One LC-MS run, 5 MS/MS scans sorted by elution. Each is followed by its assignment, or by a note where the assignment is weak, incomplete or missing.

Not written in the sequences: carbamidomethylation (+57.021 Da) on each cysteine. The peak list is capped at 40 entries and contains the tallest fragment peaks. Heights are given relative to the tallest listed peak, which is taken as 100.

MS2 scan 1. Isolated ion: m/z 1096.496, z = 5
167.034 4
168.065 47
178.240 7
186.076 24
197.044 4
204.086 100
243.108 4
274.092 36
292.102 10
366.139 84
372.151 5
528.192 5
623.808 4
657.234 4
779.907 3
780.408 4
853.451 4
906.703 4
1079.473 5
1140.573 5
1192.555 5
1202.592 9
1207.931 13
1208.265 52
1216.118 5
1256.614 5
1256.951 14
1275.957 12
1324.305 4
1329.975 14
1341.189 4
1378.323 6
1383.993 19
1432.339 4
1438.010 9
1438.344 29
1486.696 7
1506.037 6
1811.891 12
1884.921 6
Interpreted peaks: none made
ID: unidentified

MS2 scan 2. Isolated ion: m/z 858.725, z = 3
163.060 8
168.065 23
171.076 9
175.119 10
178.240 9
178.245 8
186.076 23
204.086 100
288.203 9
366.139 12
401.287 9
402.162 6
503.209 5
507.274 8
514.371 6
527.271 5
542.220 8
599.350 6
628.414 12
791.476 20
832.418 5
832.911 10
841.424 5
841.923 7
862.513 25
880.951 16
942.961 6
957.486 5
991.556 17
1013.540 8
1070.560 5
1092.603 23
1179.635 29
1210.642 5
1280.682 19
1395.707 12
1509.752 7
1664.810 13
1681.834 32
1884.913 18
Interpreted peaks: 175.12 (y1 +R), 288.20 (y2 +L), 401.29 (y3 +L), 514.37 (y4 +L), 628.41 (y5 +N), 791.48 (y6 +Y), 862.51 (y7 +A), 991.56 (y8 +E), 1092.60 (y9 +T), 1179.64 (y10 +S), 1280.68 (y11 +T), 1395.71 (y12 +D), 1509.75 (y13 +N), 402.16 (b4), 503.21 (b5 +T), 168.07 (HexNAc-2H2O oxonium), 186.08 (HexNAc-H2O oxonium), 204.09 (HexNAc oxonium), 366.14 (HexHexNAc oxonium), 841.42 (Y0++), 942.96 (Y1++), 1681.83 (Y0), 1884.91 (Y1), 841.92 (Y0++ iso1)
ID: TAN[Glycan:HexNAc2Hex3]DTSTEAYNLLLR
Estimated confidence: fairly high, 90%
PTMs: an N-glycan of composition HexNAc2Hex3 on N3
Formula: C105H172N22O52

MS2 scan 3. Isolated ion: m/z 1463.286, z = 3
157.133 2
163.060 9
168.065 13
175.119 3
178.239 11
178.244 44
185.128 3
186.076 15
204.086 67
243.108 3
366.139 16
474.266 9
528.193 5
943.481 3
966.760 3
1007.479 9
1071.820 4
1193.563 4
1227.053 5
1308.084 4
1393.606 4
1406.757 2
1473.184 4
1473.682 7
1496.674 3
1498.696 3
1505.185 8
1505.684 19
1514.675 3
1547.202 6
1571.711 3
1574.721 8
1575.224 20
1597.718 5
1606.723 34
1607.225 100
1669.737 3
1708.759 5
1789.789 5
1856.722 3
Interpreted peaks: 175.12 (y1 +R), 474.27 (y4 +EGI), 1007.48 (y9), 1193.56 (y10 +W), 1498.70 (y13 +SAF), 185.13 (b2 +AI), 1669.74 (b16), 943.48 (y9-CH4SO), 1789.79 (y16-NH3), 157.13 (a2), 168.07 (HexNAc-2H2O oxonium), 186.08 (HexNAc-H2O oxonium), 204.09 (HexNAc oxonium), 366.14 (HexHexNAc oxonium), 528.19 (Hex2HexNAc oxonium), 1505.19 (Y0++), 1606.72 (Y1++), 243.11 (NQ internal), 1505.68 (Y0++ iso1), 1607.23 (Y1++ iso1)
ID: AINQGNYGWQAGN[Glycan:HexNAc2Hex6]HSAFWGM[Oxidation]TLDEGIR
Estimated confidence: fairly high, 90%
PTMs: an N-glycan of composition HexNAc2Hex6 on N13 and oxidation on M20
Formula: C184H275N41O81S

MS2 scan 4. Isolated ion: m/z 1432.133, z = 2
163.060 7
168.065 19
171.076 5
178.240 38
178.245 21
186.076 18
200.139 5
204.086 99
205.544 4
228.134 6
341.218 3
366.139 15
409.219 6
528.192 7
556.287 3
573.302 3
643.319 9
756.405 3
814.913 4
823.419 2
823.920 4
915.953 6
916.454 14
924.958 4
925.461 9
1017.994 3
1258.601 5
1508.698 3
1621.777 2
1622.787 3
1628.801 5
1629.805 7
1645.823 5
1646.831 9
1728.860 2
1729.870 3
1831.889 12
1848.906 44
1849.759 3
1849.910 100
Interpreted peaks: 409.22 (y3 +SFR), 556.29 (y4 +F), 643.32 (y5 +S), 756.41 (y6 +L), 228.13 (b2 +QV), 341.22 (b3 +L), 573.30 (b5-H2O), 200.14 (a2), 168.07 (HexNAc-2H2O oxonium), 186.08 (HexNAc-H2O oxonium), 204.09 (HexNAc oxonium), 366.14 (HexHexNAc oxonium), 528.19 (Hex2HexNAc oxonium), 823.42 (Y0++), 924.96 (Y1++), 1645.82 (Y0), 1848.91 (Y1), 823.92 (Y0++ iso1), 925.46 (Y1++ iso1), 1646.83 (Y0 iso1), 1849.91 (Y1 iso1)
ID: QVLSYGQN[Glycan:HexNAc2Hex5]LSFSFR with an M+1 precursor
Estimated confidence: fairly high, 90%
PTMs: an N-glycan of composition HexNAc2Hex5 on N8
Formula: C121H188N22O57

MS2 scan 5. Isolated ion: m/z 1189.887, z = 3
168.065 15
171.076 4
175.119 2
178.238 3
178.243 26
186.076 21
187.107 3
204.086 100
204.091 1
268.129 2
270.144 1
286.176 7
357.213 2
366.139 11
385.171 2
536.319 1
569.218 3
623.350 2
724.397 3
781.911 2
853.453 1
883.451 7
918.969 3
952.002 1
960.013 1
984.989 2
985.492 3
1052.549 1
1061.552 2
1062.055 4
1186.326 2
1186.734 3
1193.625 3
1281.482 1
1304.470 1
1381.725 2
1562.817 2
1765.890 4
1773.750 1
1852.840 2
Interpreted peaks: 175.12 (y1 +R), 536.32 (y4 +TFL), 623.35 (y5 +S), 724.40 (y6 +T), 1562.82 (y15), 781.91 (y15++), 187.11 (b2 +SV), 286.18 (b3 +V), 357.21 (b4 +A), 168.07 (HexNAc-2H2O oxonium), 186.08 (HexNAc-H2O oxonium), 204.09 (HexNAc oxonium), 366.14 (HexHexNAc oxonium), 960.01 (Y0++), 1061.55 (Y1++), 270.14 (PAT internal), 385.17 (PATD internal), 1062.06 (Y1++ iso1)
ID: SVVAPATDGGLNLTSTFLR carrying about 1648 Da of N-glycan of unsettled composition, taking the precursor as the M+1 isotope peak
Estimated confidence: fairly high, 90%

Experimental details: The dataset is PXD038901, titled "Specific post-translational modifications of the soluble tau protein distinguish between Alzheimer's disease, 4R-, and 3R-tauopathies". The sample under study is from Homo sapiens. Sample details: material: post mortem brain cortex. Proteins were digested with trypsin. These are HCD spectra acquired on Orbitrap Fusion Lumos.